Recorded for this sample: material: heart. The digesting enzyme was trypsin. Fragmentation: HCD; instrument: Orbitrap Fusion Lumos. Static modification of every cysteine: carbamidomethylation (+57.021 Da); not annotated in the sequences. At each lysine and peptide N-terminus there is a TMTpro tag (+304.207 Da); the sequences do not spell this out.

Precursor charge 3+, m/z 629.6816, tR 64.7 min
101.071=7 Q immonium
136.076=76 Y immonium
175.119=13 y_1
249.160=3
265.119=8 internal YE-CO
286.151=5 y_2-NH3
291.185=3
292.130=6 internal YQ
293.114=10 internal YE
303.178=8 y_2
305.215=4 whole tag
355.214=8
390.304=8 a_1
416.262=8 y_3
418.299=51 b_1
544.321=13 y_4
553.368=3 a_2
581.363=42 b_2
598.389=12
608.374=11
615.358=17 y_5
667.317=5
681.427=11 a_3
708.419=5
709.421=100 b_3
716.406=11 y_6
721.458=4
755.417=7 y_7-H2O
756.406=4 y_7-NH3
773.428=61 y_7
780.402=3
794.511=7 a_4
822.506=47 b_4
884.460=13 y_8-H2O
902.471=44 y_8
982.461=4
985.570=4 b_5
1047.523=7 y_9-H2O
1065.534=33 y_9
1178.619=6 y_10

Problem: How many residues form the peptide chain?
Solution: Its length is 13 residues.

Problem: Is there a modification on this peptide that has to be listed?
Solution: Nope.

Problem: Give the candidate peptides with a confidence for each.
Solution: IYQIYEGTAQIQR
Probability correct: 99%
Probable second peptide in the scan: FVGINASDINYSAGR/3 at m/z 630.00, with b_3 = 608.374, y_6 = 667.317, b_4 = 721.458, y_7 = 780.402, y_9 = 982.461